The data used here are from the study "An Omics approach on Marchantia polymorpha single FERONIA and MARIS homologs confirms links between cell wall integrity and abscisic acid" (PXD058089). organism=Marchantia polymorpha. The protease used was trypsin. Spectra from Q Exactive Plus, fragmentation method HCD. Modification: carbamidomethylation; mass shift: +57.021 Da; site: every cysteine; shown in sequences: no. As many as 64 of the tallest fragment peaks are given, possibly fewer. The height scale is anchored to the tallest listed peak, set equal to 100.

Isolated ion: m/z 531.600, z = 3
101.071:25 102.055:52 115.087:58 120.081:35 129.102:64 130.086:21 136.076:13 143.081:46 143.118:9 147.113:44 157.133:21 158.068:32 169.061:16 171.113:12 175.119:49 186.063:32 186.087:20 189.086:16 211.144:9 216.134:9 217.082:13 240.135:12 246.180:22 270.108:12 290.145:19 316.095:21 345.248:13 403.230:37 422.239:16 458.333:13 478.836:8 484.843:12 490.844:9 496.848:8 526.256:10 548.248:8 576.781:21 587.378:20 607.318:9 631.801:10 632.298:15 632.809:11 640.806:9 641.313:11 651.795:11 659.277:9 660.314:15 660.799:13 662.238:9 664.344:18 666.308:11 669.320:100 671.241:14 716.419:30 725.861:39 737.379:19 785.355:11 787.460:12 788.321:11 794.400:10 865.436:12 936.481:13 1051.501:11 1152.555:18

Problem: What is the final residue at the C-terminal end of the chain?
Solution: Lysine [K].

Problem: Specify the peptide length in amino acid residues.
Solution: The peptide is 15 residues long.

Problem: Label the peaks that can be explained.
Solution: 147.113: y1 +K; 422.239: y3 +FQ; 666.308: y5 +ED; 794.400: y6 +K; 865.436: y7 +A; 936.481: y8 +A; 1051.501: y9 +D; 526.256: y9^2; 1152.555: y10 +T; 576.781: y10^2; 640.806: y11^2 +Q; 669.320: y12^2 +G; 725.861: y13^2 +L; 143.081: b2 +AA; 129.102: y1-18; 130.086: y1-17; 631.801: y11-18^2; 632.298: y11-17^2; 660.314: y12-18^2; 660.799: y12-17^2; 115.087: a2; 143.118: LG-28 internal; 171.113: LG internal; 186.087: GQ internal; 189.086: TD-28 internal; 217.082: TD internal; 101.071: immonium Q; 102.055: immonium E; 120.081: immonium F; 641.313: y11^2 13C

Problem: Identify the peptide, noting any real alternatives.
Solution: AALGQTDAAKEDFQK (prob. 0.99)

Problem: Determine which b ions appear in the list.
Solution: b2.

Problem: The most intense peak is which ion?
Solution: m/z 669.320 represents y12^2, namely the last 12 residues (GQTDAAKEDFQK), charge 2+.

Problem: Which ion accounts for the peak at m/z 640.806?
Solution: m/z 640.806 represents y11^2, namely the last 11 residues (QTDAAKEDFQK), charge 2+.